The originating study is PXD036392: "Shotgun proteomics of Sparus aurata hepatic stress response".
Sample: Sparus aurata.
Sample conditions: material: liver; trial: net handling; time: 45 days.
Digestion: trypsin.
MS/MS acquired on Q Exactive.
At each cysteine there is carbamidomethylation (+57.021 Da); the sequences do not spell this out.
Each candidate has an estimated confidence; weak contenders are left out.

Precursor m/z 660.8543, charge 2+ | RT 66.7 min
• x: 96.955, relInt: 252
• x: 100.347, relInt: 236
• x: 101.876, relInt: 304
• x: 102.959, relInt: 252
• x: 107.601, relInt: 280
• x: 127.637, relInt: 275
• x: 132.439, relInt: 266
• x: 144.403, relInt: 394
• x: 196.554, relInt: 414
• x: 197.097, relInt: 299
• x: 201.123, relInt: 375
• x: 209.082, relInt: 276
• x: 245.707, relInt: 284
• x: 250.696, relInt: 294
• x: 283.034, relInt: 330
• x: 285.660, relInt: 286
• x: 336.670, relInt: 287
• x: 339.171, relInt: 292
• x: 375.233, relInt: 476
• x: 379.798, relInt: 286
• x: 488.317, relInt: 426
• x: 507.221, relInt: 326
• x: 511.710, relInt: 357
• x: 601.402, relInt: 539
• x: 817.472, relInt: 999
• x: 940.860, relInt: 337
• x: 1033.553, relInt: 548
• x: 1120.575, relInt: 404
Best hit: LSSSESELLISR
Estimated probability: 0.99
Mass error: +0.6 ppm
Share of listed intensity explained: 37%
Bonds covered: 6 of 11
Precursor neutral mass: 1319.694 Da
Order taken from the database: L1-S2, S4-E5, S6-E7, I10-R12
Fragment assignments: 375.23 -> y3+ +ISR, 488.32 -> y4+ +L, 601.40 -> y5+ +L, 817.47 -> y7+ +SE, 1033.55 -> y9+ +SE, 1120.58 -> y10+ +S, 201.12 -> b2+ +LS